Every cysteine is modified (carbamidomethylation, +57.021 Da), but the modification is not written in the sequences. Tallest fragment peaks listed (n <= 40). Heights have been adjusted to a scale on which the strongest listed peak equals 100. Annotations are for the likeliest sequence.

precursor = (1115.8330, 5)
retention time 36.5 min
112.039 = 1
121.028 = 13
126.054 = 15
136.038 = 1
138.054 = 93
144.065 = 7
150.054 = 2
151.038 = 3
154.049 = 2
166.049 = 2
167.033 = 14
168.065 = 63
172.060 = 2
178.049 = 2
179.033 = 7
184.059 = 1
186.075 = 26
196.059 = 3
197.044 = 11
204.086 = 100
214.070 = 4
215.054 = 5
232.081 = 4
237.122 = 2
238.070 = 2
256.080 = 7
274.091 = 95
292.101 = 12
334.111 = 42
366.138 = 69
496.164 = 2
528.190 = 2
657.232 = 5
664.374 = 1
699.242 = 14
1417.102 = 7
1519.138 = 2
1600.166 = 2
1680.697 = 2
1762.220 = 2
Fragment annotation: none made
Match: unidentified
Neutral mass: 5574.129 Da

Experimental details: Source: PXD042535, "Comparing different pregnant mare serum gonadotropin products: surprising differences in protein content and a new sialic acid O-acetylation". Sample source (organism): Equus caballus. Recorded for this sample: material: pregnant mare serum gonadotropin product; product: company B. Proteins were cut into peptides with trypsin. The experiment used Q Exactive as its mass spectrometer.